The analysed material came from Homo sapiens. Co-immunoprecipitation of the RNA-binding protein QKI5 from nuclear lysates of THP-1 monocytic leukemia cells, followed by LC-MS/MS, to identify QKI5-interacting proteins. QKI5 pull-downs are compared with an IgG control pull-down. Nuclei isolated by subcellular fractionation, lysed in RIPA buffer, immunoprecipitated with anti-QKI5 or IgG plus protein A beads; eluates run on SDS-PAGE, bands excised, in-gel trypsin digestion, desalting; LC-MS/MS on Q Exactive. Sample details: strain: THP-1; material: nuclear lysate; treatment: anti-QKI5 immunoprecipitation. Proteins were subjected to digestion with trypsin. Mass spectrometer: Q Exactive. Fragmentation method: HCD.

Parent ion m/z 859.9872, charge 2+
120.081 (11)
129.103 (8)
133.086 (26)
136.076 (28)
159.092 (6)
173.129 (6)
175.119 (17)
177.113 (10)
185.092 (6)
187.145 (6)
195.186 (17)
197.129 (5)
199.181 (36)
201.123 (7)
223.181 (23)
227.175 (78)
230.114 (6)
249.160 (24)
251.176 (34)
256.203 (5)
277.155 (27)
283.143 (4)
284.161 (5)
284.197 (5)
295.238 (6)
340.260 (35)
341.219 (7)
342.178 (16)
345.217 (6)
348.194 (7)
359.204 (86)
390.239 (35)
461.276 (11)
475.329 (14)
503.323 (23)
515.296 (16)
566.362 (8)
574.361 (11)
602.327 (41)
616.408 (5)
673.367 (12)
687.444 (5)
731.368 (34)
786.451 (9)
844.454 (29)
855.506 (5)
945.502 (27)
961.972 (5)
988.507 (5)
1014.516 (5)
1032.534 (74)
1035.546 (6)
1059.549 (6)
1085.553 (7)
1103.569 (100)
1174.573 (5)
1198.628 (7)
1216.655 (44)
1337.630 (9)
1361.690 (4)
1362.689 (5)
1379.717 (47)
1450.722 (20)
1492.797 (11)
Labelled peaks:
y1	175.119
y3	359.204
y5	515.296
y6	602.327
y13	1379.717
b2	227.175
b3	340.260
y3-17	342.178
y13-17	1362.689
a2	199.181
internal VPS	284.161
Imm-Y	136.076
Match: LLIKYASQSISGVPSR
Conf.: likely
Next best: LLIYKASQSISGVPSR, long shot
The peaks leave doubt about the order of one residue pair.
Neutral mass: 1717.960 Da